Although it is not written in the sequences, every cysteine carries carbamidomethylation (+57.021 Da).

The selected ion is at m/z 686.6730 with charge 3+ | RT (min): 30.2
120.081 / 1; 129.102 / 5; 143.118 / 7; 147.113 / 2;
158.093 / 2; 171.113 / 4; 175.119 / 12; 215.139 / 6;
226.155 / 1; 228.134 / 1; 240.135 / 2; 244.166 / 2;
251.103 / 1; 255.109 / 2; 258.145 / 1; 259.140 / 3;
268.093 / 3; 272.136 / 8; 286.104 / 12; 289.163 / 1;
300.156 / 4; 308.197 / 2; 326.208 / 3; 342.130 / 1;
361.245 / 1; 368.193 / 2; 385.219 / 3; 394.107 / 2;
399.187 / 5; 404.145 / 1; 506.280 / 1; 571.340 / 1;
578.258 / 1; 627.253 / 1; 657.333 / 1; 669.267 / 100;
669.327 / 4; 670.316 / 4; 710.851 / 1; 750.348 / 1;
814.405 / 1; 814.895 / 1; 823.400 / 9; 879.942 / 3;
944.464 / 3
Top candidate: GLELPEDEEEKKKQEEK 90%
Modified residues: none; Chemical formula: C87H144N22O35; Calculated mass: 2057.0164 Da; Bonds covered: 4 of 16; Stretches of unproven order: G1-L2, P5-E16
Fragment assignments: 129.102 (y(1)-H2O) | 143.118 (a(2)) | 147.113 (y(1)) | 171.113 (b(2)) | 258.145 (y(2)-H2O) | 300.156 (b(3)) | 814.895 (y(13)-NH3^2+) | 823.400 (y(13)^2+) | 879.942 (y(14)^2+) | 944.464 (y(15)^2+)

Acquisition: Species of origin: Homo sapiens. Conditions of this sample: clinical group: histologically normal; time: adult; material: retina; extract: SDS-PAGE gel protein fractionation; method: gel fractionation, LTQ Orbitrap Elite; fraction: 08. Fragmented using HCD.